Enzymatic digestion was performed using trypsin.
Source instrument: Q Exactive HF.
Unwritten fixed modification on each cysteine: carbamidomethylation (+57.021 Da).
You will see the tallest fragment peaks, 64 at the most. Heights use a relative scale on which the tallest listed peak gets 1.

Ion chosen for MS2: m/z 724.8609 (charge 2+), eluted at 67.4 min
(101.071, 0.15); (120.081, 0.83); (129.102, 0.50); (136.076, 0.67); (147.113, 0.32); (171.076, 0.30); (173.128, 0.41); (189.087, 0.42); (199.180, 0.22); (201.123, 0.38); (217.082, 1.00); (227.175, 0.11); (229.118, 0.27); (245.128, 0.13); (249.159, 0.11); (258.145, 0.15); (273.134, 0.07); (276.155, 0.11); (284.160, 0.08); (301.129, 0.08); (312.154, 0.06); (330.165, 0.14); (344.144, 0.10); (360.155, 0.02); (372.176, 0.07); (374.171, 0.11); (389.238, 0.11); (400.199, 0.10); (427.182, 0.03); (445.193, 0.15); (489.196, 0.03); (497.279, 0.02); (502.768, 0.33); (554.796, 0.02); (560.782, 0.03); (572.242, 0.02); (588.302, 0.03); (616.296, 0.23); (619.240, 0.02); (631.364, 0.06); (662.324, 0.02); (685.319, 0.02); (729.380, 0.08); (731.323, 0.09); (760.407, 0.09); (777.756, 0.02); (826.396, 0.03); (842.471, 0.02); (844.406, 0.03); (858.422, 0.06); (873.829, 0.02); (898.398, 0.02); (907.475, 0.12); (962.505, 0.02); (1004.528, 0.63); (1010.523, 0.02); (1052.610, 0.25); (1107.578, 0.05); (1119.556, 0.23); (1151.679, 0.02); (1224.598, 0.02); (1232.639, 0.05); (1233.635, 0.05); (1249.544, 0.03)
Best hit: TDIDPFEEIIEK (99%)
PTMs: none; Theoretical neutral mass: 1447.7082 Da; Residues the ladder does not order: T1-D2, E8-I9
Ions assigned:
* 120.081 = immonium F
* 129.102 = y1-H2O
* 147.113 = y1
* 189.087 = a2
* 199.180 = internal II-CO
* 201.123 = internal DI-CO
* 217.082 = b2
* 227.175 = internal II
* 229.118 = internal DI
* 245.128 = internal PF
* 258.145 = y2-H2O
* 276.155 = y2
* 312.154 = b3-H2O
* 330.165 = b3
* 344.144 = internal DID
* 360.155 = internal DPF
* 372.176 = internal EEI
* 374.171 = internal PFE
* 389.238 = y3
* 427.182 = b4-H2O
* 445.193 = b4
* 489.196 = internal DPFE
* 502.768 = y8 2+
* 616.296 = internal PFEEI
* 631.364 = y5
* 729.380 = internal PFEEII
* 760.407 = y6
* 907.475 = y7
* 1004.528 = y8
* 1119.556 = y9
* 1232.639 = y10
* 1233.635 = y10 13C